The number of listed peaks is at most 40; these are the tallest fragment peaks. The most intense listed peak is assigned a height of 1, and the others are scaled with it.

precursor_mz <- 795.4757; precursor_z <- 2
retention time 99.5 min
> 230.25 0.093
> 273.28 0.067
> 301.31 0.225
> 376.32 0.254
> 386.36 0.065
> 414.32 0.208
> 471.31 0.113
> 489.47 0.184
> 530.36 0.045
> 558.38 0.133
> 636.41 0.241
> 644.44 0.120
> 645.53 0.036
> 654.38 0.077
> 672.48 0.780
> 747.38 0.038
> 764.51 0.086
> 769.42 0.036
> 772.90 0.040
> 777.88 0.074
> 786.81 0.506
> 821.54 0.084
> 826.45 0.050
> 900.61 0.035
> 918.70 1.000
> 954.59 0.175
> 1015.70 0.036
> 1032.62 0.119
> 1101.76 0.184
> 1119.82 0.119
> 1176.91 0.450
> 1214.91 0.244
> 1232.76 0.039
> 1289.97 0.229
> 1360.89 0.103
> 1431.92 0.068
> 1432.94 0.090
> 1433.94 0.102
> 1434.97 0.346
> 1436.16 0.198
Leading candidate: [+229.1629]-AIGSNPGQFLK[+229.1629]
Match confidence: 0.99
Mods: a TMT 6/10/11-plex tag on the N-terminus and a TMT 6/10/11-plex tag on K11
Chemical formula: C67[13C]8H122N16[15N]2O19
Calculated mass: 1588.9343 Da
Intensity explained: 83%
Bonds covered: 10 of 10
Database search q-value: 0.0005
Termini: one end was not made by the enzyme
Ions assigned: y1 376.32; y2 489.47; y3 636.41; y4 764.51; y5 821.54; y6 918.70; y7 1032.62; y8 1119.82; y9 1176.91; y10 1289.97; b1 301.31; b2 414.32; b3 471.31; b4 558.38; b5 672.48; b6 769.42; b7 826.45; b8 954.59; b9 1101.76; b10 1214.91; y4-NH3 747.38; y6-H2O 900.61; y7-NH3 1015.70; b5-H2O 654.38; a1 273.28; a2 386.36; a4 530.36; a5 644.44; prec-H2O^2 786.81

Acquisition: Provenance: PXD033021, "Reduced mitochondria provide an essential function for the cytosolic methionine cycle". The sample derives from Paratrimastix pyriformis. Experimental condition: material: cells; tmt channels: differential centrifugation subcellular fractions (LOPIT). Protease for the digest: trypsin. Mass spectrometer Orbitrap Fusion, fragmentation CID. Fragment tolerance: 0.5 m/z.